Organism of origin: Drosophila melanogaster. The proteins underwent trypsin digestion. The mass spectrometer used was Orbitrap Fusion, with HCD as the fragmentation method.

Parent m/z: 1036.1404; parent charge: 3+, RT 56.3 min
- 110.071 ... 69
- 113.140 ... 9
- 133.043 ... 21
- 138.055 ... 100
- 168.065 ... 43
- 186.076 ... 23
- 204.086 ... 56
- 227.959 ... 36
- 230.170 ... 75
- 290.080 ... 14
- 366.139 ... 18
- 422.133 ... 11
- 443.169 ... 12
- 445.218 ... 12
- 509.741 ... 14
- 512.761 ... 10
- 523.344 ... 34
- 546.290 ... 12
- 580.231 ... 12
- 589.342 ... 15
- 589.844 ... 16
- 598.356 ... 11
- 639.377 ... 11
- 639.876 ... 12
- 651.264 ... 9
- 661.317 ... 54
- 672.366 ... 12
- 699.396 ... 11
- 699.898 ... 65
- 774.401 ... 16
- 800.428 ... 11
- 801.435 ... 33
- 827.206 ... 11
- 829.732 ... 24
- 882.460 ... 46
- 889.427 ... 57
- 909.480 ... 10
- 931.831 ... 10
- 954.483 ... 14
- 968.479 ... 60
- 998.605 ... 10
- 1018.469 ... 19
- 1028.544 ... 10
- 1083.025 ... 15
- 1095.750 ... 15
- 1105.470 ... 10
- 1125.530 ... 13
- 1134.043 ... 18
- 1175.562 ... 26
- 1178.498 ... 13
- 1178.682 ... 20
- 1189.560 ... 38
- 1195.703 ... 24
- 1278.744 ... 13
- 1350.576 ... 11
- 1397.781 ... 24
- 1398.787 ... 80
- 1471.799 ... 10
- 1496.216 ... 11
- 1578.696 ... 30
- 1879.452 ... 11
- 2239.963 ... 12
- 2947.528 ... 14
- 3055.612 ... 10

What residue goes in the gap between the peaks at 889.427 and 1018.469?
The difference is 129.042, which corresponds to glutamate (E), residue mass 129.043.

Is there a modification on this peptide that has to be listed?
Yes. Modification list: a TMT 6/10/11-plex tag on the N-terminus, carbamidomethylation on C2, carbamidomethylation on C8, a TMT 6/10/11-plex tag on K13, carbamidomethylation on C15 and carbamidomethylation on C21.

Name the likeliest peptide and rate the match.
- [TMT6plex]-GC[Carbamidomethyl]VDIDEC[Carbamidomethyl]TALDK[TMT6plex]PC[Carbamidomethyl]GQHAVC[Carbamidomethyl]EN: 99%

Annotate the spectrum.
422.133 y3 +C[Carbamidomethyl]EN, 546.290 b3 +[TMT6plex]-GC[Carbamidomethyl]V, 661.317 b4 +D, 774.401 b5 +I, 889.427 b6 +D, 1018.469 b7 +E, 1178.498 b8 +C[Carbamidomethyl], 1350.576 b10 +TA, 1578.696 b12 +LD, 968.479 b13^2+ +K[TMT6plex], 1125.530 b16^2+ +PC[Carbamidomethyl]G, 1189.560 b17^2+ +Q, 443.169 internal PC[Carbamidomethyl]GQ, 580.231 internal PC[Carbamidomethyl]GQH, 651.264 internal PC[Carbamidomethyl]GQHA, 672.366 internal K[TMT6plex]PC[Carbamidomethyl]G, 110.071 imm H, 133.043 imm C(cam), 230.170 tag ion

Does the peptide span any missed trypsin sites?
None were missed.

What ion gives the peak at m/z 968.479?
At m/z 968.479: b13^2+, corresponding to the first 13 residues (GCVDIDECTALDK), charge 2+.

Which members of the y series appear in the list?
y3.